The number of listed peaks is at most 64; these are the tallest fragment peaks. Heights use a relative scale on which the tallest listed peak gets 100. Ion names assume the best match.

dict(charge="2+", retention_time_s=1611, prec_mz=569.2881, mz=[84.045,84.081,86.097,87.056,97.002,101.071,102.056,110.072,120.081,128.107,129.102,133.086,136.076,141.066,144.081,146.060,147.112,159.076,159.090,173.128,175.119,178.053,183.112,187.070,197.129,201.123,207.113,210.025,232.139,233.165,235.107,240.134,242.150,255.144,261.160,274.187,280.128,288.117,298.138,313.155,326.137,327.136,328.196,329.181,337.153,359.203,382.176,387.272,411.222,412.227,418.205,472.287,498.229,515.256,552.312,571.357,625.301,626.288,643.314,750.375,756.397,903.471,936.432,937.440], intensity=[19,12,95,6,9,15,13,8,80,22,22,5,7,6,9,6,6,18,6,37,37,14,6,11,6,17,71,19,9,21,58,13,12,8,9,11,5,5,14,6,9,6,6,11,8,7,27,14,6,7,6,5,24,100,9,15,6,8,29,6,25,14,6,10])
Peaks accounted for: 175.119 y1 +R, 418.205 y3 +GE[Carbamidomethyl], 515.256 y4 +P, 643.314 y5 +Q, 756.397 y6 +L, 903.471 y7 +F, 235.107 b2 +SF, 382.176 b3 +F, 498.229 y4-NH3, 625.301 y5-H2O, 626.288 y5-NH3, 313.155 y5-H2O 2+, 207.113 a2, 233.165 internal-FL-CO, 242.150 internal-LQ, 261.160 internal-FL, 84.045 Q-NH3 immonium, 86.097 L/I immonium, 101.071 Q immonium, 120.081 F immonium
Assignment: SFFLQPGE[Carbamidomethyl]R [70%]
Neutral mass: 1136.562 Da

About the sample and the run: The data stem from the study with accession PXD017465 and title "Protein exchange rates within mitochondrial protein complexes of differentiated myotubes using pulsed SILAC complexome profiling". Sample species: Mus musculus. Digestion of the proteins employed trypsin. Tandem mass spectra were obtained on Q Exactive by means of HCD fragmentation.